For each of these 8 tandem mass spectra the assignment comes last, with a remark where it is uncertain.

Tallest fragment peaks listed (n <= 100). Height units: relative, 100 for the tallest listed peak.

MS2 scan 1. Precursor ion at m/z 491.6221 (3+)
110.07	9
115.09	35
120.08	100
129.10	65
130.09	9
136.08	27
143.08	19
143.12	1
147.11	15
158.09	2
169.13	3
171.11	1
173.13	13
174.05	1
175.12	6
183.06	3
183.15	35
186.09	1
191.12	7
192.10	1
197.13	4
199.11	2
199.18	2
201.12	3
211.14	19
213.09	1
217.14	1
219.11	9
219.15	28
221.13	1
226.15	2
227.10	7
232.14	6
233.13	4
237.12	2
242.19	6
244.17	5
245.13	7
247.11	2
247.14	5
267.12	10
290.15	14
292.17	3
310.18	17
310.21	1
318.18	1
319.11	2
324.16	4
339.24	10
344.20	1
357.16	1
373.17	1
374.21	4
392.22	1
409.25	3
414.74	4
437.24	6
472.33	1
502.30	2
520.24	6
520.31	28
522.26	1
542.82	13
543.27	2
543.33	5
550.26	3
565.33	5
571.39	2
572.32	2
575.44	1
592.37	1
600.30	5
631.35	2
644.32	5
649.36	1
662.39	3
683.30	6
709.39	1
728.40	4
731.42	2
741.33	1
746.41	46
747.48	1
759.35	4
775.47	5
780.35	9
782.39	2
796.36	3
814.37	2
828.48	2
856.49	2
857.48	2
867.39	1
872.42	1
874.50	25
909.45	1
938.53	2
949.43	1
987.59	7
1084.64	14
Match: AAFVPLKPEPIYK
Reliability: 99%
Monoisotopic mass: 1471.8439 Da
Bonds covered: 10 of 12
Cleavage: one end was not made by the enzyme
Order taken from the database: P10-I11
Assignments:
115.09 a2
120.08 immonium F
129.10 y1-H2O
130.09 y1-NH3
136.08 immonium Y
143.08 b2
147.11 y1
169.13 internal-VP-CO
183.15 internal-PL-CO
191.12 internal-AF-CO
197.13 internal-VP
199.11 internal-PE-CO
211.14 internal-PL
219.11 internal-AF
219.15 internal-FV-CO
226.15 internal-KP
227.10 internal-PE
242.19 internal-LK
247.14 internal-FV
290.15 b3
292.17 y2-H2O
310.18 y2
310.21 internal-VPL
318.18 internal-AFV
324.16 internal-PEP
339.24 internal-PLK
344.20 internal-FVP
374.21 internal-PIY
437.24 internal-PEPI
502.30 y4-H2O
520.31 y4
542.82 y9(2+)
565.33 internal-PLKPE
600.30 internal-PEPIY
631.35 y5-H2O
649.36 y5
662.39 internal-PLKPEP
728.40 y6-H2O
746.41 y6
856.49 y7-H2O
857.48 y7-NH3
874.50 y7
987.59 y8
1084.64 y9

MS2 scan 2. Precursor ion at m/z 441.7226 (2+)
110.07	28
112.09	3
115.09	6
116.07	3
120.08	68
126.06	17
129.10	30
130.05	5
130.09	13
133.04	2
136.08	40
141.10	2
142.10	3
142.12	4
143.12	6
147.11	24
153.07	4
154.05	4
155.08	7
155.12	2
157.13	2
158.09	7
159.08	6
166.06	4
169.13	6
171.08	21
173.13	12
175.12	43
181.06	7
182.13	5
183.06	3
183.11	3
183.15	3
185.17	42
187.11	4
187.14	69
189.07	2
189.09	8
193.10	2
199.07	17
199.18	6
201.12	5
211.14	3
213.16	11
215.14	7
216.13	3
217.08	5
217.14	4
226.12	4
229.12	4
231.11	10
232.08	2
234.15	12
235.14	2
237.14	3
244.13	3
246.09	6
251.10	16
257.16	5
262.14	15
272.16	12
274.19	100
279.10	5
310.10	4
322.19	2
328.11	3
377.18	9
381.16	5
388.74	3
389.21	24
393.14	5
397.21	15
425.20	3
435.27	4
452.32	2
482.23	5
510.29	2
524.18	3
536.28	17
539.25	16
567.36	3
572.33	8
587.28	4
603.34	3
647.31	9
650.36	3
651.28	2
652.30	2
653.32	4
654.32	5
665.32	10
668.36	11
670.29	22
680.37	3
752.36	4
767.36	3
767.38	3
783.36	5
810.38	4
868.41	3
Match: VLMGGYDK
Reliability: 98%
Monoisotopic mass: 881.4317 Da
Bonds covered: 6 of 7
Cleavage: one end was not made by the enzyme
Order taken from the database: V1-L2
Assignments:
129.10 y1-H2O
130.09 y1-NH3
136.08 immonium Y
147.11 y1
185.17 a2
213.16 b2
244.13 y2-H2O
262.14 y2
425.20 y3
482.23 y4
539.25 y5
670.29 y6

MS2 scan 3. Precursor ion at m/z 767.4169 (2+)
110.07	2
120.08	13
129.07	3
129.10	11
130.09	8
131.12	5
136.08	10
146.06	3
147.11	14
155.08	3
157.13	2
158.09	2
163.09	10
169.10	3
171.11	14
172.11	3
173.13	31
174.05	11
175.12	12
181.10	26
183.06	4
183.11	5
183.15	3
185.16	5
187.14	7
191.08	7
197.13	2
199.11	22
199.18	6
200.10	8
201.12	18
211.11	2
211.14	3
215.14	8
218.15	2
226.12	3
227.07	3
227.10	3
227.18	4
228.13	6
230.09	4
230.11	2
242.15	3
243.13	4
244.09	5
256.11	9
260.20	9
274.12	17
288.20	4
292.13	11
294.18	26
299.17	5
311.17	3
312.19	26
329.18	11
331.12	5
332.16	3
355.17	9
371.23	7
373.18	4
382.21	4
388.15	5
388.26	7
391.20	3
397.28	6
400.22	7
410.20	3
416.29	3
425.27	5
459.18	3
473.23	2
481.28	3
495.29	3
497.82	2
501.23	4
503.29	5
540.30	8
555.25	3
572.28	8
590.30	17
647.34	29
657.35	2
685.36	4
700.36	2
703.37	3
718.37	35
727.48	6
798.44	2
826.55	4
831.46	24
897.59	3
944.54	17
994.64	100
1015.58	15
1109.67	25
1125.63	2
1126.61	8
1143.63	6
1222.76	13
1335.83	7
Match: W[Trp->Kynurenin]TVQALLAGSDQIK
Reliability: 90%
Monoisotopic mass: 1532.8199 Da
Bonds covered: 11 of 13
Order taken from the database: W1-T2, G9-S10
Assignments:
129.10 y1-H2O
130.09 y1-NH3
147.11 y1
163.09 a1
242.15 internal-LAG
260.20 y2
274.12 b2-H2O
292.13 b2
299.17 internal-VQA
311.17 internal-TVQ-H2O
329.18 internal-TVQ
331.12 internal-SDQ
371.23 y3-NH3
373.18 b3-H2O
388.15 internal-GSDQ
388.26 y3
391.20 b3
400.22 internal-TVQA
503.29 y4
590.30 b5
647.34 y6
685.36 b6-H2O
700.36 y7-H2O
703.37 b6
718.37 y7
831.46 y8
944.54 y9
1015.58 y10
1125.63 y11-H2O
1126.61 y11-NH3
1143.63 y11

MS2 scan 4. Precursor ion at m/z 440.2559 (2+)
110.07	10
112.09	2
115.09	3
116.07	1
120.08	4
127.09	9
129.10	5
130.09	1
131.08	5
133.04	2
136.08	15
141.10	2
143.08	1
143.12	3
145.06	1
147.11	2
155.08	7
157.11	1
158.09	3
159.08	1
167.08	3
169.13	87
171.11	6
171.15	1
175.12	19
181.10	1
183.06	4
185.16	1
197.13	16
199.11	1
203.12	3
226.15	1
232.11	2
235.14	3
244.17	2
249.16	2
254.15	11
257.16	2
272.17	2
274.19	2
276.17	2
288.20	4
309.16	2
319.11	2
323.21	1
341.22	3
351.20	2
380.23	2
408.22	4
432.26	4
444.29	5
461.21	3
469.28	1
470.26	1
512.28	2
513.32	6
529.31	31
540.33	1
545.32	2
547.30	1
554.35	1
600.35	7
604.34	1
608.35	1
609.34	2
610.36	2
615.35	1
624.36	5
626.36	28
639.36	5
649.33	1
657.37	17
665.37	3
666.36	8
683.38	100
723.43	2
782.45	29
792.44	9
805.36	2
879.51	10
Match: PVGPPGVTR
Reliability: 99%
Monoisotopic mass: 878.4974 Da
Bonds covered: 7 of 8
Order taken from the database: G6-V7
Assignments:
112.09 immonium R-NH3
127.09 internal-GP-CO
155.08 internal-GP
157.11 y1-H2O
158.09 y1-NH3
169.13 a2
175.12 y1
197.13 b2
226.15 a3
254.15 b3
276.17 y2
309.16 internal-GPPG
323.21 a4
351.20 b4
432.26 y4
512.28 y5-NH3
529.31 y5
604.34 b7
608.35 y6-H2O
609.34 y6-NH3
626.36 y6
665.37 y7-H2O
666.36 y7-NH3
683.38 y7
782.45 y8

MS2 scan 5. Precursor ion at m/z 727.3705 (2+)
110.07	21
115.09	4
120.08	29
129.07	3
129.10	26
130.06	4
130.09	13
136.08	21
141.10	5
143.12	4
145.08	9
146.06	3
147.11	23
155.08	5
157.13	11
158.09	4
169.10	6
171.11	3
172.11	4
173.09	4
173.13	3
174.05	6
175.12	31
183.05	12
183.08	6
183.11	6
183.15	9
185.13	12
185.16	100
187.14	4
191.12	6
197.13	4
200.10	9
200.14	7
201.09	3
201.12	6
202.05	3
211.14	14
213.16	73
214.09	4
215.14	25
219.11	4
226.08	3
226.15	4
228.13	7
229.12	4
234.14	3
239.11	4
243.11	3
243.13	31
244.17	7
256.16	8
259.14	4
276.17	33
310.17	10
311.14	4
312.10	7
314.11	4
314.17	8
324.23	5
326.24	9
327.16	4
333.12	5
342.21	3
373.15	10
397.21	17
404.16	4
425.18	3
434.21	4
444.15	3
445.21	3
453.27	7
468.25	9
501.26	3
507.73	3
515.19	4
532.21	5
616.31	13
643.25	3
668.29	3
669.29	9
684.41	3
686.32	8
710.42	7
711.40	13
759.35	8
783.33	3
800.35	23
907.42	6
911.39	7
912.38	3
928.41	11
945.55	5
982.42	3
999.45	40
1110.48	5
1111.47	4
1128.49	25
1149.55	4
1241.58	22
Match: LVLEAQNW[Dioxidation]ASYK
Reliability: 90%
Monoisotopic mass: 1452.7249 Da
Bonds covered: 10 of 11
Order taken from the database: L1-V2
Assignments:
129.10 y1-H2O
130.09 y1-NH3
136.08 immonium Y
147.11 y1
172.11 internal-AQ-CO
173.09 internal-EA-CO
183.08 internal-EA-H2O
185.16 a2
200.10 internal-AQ
201.09 internal-EA
213.16 b2
215.14 internal-LE-CO
243.11 internal-QN
243.13 internal-LE
310.17 y2
314.17 internal-LEA
326.24 b3
333.12 internal-NW[Dioxidation]
397.21 y3
404.16 internal-NW[Dioxidation]A
468.25 y4
532.21 internal-AQNW[Dioxidation]
669.29 y5-NH3
686.32 y5
783.33 y6-NH3
800.35 y6
911.39 y7-NH3
928.41 y7
982.42 y8-NH3
999.45 y8
1110.48 y9-H2O
1111.47 y9-NH3
1128.49 y9
1241.58 y10

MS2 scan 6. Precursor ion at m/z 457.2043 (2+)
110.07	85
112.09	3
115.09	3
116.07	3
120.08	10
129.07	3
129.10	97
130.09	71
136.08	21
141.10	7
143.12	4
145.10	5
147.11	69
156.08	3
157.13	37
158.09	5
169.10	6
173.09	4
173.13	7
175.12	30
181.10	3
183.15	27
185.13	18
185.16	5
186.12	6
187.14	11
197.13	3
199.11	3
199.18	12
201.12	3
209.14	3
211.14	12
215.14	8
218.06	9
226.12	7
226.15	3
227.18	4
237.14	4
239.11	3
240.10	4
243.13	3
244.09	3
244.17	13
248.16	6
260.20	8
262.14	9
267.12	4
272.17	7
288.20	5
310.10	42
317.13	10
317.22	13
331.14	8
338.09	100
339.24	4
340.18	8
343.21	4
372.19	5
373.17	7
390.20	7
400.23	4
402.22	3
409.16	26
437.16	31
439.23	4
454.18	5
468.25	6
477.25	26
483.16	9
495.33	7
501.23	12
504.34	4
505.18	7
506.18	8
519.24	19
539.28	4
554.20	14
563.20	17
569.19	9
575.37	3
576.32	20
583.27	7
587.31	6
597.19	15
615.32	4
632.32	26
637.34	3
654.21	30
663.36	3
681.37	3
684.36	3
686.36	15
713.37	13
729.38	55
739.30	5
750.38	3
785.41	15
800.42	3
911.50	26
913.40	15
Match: C[Pyro-carbamidomethyl]GHVC[Carbamidomethyl]GLK
Reliability: 75%
Assignments:
110.07 immonium H
129.10 y1-H2O
130.09 y1-NH3
147.11 y1
260.20 y2
310.10 a3
317.13 internal-VC[Carbamidomethyl]G
317.22 y3
331.14 internal-C[Carbamidomethyl]GL
338.09 b3
409.16 a4
437.16 b4
454.18 internal-GHVC[Carbamidomethyl]
477.25 y4
569.19 a5
576.32 y5
597.19 b5
654.21 b6
713.37 y6
913.40 p

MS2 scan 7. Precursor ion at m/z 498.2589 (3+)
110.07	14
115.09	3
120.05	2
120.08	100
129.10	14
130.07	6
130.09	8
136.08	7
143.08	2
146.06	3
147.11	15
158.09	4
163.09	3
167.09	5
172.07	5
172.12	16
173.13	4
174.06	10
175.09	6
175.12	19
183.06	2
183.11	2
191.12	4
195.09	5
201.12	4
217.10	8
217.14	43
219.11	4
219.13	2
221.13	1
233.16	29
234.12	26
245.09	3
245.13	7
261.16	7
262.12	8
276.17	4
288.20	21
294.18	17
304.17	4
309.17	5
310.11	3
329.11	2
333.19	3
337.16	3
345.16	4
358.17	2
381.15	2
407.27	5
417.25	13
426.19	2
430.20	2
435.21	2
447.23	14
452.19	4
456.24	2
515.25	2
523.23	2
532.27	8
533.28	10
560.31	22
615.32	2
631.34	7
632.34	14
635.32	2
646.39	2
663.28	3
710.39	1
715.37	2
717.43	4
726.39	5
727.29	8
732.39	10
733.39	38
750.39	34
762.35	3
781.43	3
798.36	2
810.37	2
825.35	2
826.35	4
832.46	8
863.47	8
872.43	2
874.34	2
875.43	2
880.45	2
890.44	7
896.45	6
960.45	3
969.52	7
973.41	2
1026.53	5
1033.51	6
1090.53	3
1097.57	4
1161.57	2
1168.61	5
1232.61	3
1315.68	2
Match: LFAAGHDAGM[Oxidation]VLFK
Reliability: 99%
Monoisotopic mass: 1491.7544 Da
Bonds covered: 10 of 13
Cleavage: one end was not made by the enzyme
Order taken from the database: L1-F2, G9-V11
Assignments:
110.07 immonium H
120.08 immonium F
129.10 y1-H2O
130.09 y1-NH3
147.11 y1
233.16 a2
261.16 b2
276.17 y2-H2O
294.18 y2
310.11 internal-GHD
337.16 internal-AAGH
381.15 internal-AGHD
407.27 y3
646.39 y6-CH4SO
710.39 y6
717.43 y7-CH4SO
781.43 y7
832.46 y8-CH4SO
896.45 y8
969.52 y9-CH4SO
1026.53 y10-CH4SO
1033.51 y9
1090.53 y10
1097.57 y11-CH4SO
1161.57 y11
1168.61 y12-CH4SO
1232.61 y12
1315.68 y13-CH4SO

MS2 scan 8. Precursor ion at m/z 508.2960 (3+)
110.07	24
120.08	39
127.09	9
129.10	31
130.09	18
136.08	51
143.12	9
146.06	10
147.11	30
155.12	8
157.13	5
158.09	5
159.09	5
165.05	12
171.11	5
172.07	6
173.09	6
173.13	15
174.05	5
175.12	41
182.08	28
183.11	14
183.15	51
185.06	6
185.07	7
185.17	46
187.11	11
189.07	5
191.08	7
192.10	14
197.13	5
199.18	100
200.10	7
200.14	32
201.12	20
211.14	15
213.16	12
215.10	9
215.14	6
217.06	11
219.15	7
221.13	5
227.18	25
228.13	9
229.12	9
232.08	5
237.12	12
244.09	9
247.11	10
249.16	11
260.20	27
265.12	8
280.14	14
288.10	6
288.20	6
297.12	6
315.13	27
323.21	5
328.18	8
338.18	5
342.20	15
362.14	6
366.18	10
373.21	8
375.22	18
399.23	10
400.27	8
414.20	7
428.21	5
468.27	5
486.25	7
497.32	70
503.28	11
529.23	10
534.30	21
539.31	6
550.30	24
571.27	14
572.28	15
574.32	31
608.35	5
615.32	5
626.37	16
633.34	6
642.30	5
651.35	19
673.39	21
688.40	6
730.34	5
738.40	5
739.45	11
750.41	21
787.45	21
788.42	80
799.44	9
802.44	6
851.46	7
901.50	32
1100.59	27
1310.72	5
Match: VLPIGNW[Trp->Kynurenin]IEPPKR
Reliability: 85%
Monoisotopic mass: 1521.8667 Da
Bonds covered: 7 of 12
Order taken from the database: V1-L2, P3-I4, G5-W7, P11-K12
Assignments:
158.09 y1-NH3
159.09 immonium W
175.12 y1
185.17 a2
213.16 b2
249.16 y4(2+)
400.27 y3
497.32 y4
608.35 y5-H2O
626.37 y5
739.45 y6
1100.59 y9
1310.72 y11

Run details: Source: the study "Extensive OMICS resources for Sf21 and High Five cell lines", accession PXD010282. Species listed for the study: Spodoptera frugiperda and Trichoplusia ni. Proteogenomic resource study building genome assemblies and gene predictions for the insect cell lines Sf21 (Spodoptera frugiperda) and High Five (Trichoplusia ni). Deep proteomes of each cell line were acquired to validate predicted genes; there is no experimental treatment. Cleavage enzyme: trypsin. These are deconvoluted peaks, so an ion of higher charge, the precursor included, can appear at its 1+ m/z.